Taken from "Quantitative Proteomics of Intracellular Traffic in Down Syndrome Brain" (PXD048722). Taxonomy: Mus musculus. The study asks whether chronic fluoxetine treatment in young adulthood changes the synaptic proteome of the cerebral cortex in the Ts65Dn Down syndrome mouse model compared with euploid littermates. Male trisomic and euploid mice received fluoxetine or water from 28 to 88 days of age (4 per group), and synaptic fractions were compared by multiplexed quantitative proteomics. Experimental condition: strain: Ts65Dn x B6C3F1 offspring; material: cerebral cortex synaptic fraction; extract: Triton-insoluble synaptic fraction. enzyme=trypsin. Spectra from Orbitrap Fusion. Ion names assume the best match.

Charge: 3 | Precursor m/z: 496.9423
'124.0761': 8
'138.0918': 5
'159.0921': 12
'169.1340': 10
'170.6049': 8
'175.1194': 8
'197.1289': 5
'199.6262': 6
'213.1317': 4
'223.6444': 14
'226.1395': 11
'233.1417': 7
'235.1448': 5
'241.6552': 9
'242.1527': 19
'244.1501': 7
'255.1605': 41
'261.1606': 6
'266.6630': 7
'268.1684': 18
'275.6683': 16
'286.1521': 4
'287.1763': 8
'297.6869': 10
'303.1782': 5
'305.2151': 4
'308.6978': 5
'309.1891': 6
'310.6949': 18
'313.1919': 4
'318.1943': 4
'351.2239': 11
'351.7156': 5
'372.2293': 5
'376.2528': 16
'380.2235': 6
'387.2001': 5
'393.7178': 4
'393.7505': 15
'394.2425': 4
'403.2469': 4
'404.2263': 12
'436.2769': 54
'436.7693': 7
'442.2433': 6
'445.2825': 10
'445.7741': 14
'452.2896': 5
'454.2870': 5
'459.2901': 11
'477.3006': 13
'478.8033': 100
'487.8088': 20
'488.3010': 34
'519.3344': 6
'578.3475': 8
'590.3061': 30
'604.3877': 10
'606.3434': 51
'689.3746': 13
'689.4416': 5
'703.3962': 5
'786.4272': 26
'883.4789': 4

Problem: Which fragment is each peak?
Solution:
ion	m/z
y1 +R	175.1194
y3 +GA	303.1782
y4 +T	404.2263
y5 +W	590.3061
y6 +V	689.3746
y7 +P	786.4272
y7++	393.7178
y8 +P	883.4789
y8++	442.2433
b1 +[+304.2071]-A	376.2528
b2 +T	477.3006
b3 +E	606.3434
b4 +P	703.3962
y3-NH3	286.1521
y4-NH3	387.2001
b2-H2O	459.2901
a3	578.3475
W immonium	159.0921
cleaved tag	305.2151

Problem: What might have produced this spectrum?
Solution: [+304.2071]-ATEPPVWTGAR, 0.99

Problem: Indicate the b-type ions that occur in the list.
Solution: b1, b2, b3 and b4.

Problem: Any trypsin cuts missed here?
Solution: No missed cleavages.